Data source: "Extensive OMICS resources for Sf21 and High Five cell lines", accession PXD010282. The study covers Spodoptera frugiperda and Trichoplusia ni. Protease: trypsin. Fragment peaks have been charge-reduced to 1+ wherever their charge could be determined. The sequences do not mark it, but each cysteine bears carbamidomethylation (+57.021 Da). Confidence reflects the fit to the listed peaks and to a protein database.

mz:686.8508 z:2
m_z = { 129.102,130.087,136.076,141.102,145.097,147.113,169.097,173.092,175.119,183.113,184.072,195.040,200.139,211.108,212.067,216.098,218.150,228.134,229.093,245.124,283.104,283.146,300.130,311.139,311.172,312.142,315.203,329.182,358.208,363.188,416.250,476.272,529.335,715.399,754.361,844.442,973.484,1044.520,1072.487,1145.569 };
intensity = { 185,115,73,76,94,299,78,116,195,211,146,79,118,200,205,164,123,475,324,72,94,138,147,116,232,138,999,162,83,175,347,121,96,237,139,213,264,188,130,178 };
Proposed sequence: LNTAEEGEITPAK
Reliability: almost certain
Chemical formula: C58H97N15O23
Monoisotopic mass: 1371.6882 Da
Precursor error: -0.8 ppm
Measured neutral mass: 1371.687 Da
Residues whose order the peaks leave open: L1-N2, G7-E8
Annotated peaks: 147.113 y_1 | 218.150 y_2 | 315.203 y_3 | 416.250 y_4 | 529.335 y_5 | 715.399 y_7 | 844.442 y_8 | 973.484 y_9 | 1044.520 y_10 | 1145.569 y_11 | 228.134 b_2 | 329.182 b_3 | 129.102 y_1-H2O | 130.087 y_1-NH3 | 211.108 b_2-NH3 | 311.172 b_3-H2O | 200.139 a_2 | 141.102 int. PA-CO | 145.097 int. TA-CO | 169.097 int. PA | 173.092 int. TA | 216.098 int. NT